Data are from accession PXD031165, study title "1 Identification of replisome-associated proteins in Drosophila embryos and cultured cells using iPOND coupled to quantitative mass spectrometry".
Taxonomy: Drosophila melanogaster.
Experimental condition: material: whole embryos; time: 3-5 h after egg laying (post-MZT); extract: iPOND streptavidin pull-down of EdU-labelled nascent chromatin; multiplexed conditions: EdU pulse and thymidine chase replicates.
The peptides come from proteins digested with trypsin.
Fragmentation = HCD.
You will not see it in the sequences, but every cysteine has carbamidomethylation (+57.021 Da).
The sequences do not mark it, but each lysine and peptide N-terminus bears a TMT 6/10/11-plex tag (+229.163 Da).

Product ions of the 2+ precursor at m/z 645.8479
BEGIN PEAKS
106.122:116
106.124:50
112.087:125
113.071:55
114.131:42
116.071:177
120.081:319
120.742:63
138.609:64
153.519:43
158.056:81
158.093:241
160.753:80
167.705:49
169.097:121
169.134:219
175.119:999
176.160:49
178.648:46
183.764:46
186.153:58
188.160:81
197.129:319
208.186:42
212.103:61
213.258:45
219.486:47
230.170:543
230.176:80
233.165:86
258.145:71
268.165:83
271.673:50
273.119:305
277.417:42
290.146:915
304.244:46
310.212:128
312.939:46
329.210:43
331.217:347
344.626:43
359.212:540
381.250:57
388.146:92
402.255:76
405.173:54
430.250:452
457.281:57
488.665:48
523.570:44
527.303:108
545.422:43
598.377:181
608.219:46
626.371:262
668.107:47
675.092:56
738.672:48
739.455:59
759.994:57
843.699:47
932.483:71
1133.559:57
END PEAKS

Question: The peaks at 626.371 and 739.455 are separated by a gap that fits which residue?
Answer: The gap comes to 113.084. The residue that fits is leucine or isoleucine (L/I), residue mass 113.084.

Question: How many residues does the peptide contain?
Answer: 9 residues.

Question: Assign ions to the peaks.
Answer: 175.119 = y1+ +R; 290.146 = y2+ +D; 405.173 = y3+ +D; 932.483 = y8+; 359.212 = b1+ +E; 430.250 = b2+ +A; 527.303 = b3+ +P; 626.371 = b4+ +V; 739.455 = b5+ +L; 158.093 = y1-NH3+; 273.119 = y2-NH3+; 388.146 = y3-NH3+; 331.217 = a1+; 402.255 = a2+; 598.377 = a4+; 169.097 = int. AP; 169.134 = int. PV-CO; 197.129 = int. PV; 268.165 = int. APV; 310.212 = int. PVL; 381.250 = int. APVL; 457.281 = int. PVLF; 112.087 = immonium R-NH3; 120.081 = immonium F; 230.170 = intact tag

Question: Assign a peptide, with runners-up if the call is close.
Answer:
1) EAPVLFDDR (0.99)